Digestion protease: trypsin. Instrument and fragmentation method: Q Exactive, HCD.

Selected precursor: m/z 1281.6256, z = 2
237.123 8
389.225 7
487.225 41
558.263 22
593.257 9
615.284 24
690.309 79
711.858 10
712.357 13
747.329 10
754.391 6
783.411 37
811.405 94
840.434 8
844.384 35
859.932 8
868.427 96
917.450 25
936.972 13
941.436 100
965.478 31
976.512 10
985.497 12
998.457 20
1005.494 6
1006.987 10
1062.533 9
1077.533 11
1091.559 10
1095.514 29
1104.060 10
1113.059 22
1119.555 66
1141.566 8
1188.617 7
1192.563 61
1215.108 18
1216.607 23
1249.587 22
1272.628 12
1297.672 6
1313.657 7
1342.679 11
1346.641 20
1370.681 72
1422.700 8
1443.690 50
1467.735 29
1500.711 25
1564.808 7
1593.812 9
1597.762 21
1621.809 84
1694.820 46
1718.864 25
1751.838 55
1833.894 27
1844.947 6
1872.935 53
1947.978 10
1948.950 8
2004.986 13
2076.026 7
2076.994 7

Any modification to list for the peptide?
No, none.

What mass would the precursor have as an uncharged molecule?
2561.237 Da, obtained as 2 × (m/z − 1.00728).

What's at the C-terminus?
D = aspartate.

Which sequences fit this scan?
{"GRTGDAGPVGPPGPPGPPGPPGPPSAGFD": "99%"}

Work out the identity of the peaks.
b(5) 487.225; b(6) 558.263; y(6) 593.257; b(7) 615.284; y(7) 690.309; y(8) 747.329; a(9) 783.411; b(9) 811.405; a(10) 840.434; y(9) 844.384; b(20)^2 859.932; b(10) 868.427; b(22)^2 936.972; y(10) 941.436; b(11) 965.478; b(23)^2 985.497; y(11) 998.457; b(12) 1062.533; b(25)^2 1077.533; a(13) 1091.559; y(12) 1095.514; b(26)-18^2 1104.060; b(26)^2 1113.059; b(13) 1119.555; b(27)^2 1141.566; a(14) 1188.617; y(13) 1192.563; b(28)^2 1215.108; b(14) 1216.607; y(14) 1249.587; p-18^2 1272.628; b(15) 1313.657; a(16) 1342.679; y(15) 1346.641; b(16) 1370.681; y(16) 1443.690; b(17) 1467.735; y(17) 1500.711; a(19) 1593.812; y(18) 1597.762; b(19) 1621.809; y(19) 1694.820; b(20) 1718.864; y(20) 1751.838; a(22) 1844.947; b(22) 1872.935; y(23) 2004.986; y(24) 2076.026

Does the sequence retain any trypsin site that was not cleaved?
1 missed, following R2.

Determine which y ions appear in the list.
y6, y7, y8, y9, y10, y11, y12, y13, y14, y15, y16, y17, y18, y19, y20, y23 and y24.

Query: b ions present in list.
b5, b6, b7, b9, b10, b11, b12, b13, b14, b15, b16, b17, b19, b20, b22, b23, b25, b26, b27 and b28.